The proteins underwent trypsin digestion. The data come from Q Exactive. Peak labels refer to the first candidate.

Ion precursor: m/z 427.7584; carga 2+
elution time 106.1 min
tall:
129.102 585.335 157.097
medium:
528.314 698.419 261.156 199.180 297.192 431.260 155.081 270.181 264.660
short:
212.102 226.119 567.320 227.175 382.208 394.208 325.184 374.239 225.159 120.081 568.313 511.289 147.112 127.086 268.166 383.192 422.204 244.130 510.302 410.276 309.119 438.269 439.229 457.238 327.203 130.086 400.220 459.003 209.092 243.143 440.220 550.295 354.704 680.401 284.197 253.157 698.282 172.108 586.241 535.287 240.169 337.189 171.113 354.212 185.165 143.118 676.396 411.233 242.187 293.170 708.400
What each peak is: 147.112 (y1 +K) | 261.156 (y2 +N) | 374.239 (y3 +L) | 431.260 (y4 +G) | 528.314 (y5 +P) | 264.660 (y5²⁺) | 585.335 (y6 +G) | 293.170 (y6²⁺) | 698.419 (y7 +L) | 157.097 (b1 +(+43.01)-L) | 270.181 (b2 +L) | 327.203 (b3 +G) | 708.400 (b7) | 130.086 (y1-NH3) | 243.143 (y2-H2O) | 244.130 (y2-NH3) | 511.289 (y5-NH3) | 568.313 (y6-NH3) | 129.102 (a1) | 242.187 (a2) | 127.086 (GP-CO internal) | 143.118 (LG-CO internal) | 155.081 (GP internal) | 171.113 (LG internal) | 212.102 (GPG internal) | 268.166 (LGP internal) | 325.184 (LGPG internal) | 382.208 (PGLN internal)
Call: (+43.01)-LLGPGLNK
Conf.: probable, 90%
Other possibilities: none in contention
PTMs: carbamylation on the N-terminus | Chemical formula: C38H67N11O11 | Calculated monoisotopic mass: 853.5022 Da | Share of listed intensity explained: 77% | Bond coverage: 7 of 7 | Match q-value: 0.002